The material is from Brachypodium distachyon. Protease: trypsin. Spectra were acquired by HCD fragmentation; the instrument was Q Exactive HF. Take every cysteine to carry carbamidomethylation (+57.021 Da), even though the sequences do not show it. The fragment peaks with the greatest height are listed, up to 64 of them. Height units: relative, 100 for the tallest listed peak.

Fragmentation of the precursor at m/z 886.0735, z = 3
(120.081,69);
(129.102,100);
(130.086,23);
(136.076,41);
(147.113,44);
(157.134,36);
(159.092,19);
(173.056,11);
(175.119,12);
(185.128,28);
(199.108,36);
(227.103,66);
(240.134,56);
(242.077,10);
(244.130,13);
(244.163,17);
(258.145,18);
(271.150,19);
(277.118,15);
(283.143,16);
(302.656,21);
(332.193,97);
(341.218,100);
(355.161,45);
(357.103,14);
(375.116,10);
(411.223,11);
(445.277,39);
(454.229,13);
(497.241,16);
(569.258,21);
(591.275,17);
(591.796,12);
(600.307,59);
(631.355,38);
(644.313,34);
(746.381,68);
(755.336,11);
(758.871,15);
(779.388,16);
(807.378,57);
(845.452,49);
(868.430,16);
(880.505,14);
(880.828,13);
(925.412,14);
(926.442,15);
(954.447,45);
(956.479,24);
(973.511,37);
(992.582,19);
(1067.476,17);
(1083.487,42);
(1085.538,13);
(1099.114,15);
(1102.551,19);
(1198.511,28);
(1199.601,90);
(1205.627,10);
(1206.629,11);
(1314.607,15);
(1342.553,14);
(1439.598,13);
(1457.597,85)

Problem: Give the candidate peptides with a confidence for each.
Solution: GGRPEFYFEDGSDPEQVDWIGQK (near certain)

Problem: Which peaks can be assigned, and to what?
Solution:
y_1+: 147.113
y_3+: 332.193
y_4+: 445.277
y_5+: 631.355
y_6+: 746.381
y_7+: 845.452
y_8+: 973.511
y_9+: 1102.551
y_10+: 1199.601
y_10++: 600.307
y_16++: 925.412
b_3+: 271.150
b_5+: 497.241
b_6+: 644.313
b_7+: 807.378
b_8+: 954.447
b_9+: 1083.487
b_10+: 1198.511
b_13+: 1457.597
y_1-H2O+: 129.102
y_1-NH3+: 130.086
y_2-NH3+: 258.145
y_8-NH3+: 956.479
y_10-NH3++: 591.796
b_13-H2O+: 1439.598
a_7+: 779.388
internal DG: 173.056
internal PE-CO: 199.108
internal PE: 227.103
internal EF: 277.118
internal PEQ: 355.161
internal DGSD: 375.116
internal PEQV: 454.229
internal PEQVD: 569.258
internal PEQVDW: 755.336
immonium F: 120.081
immonium Y: 136.076
immonium W: 159.092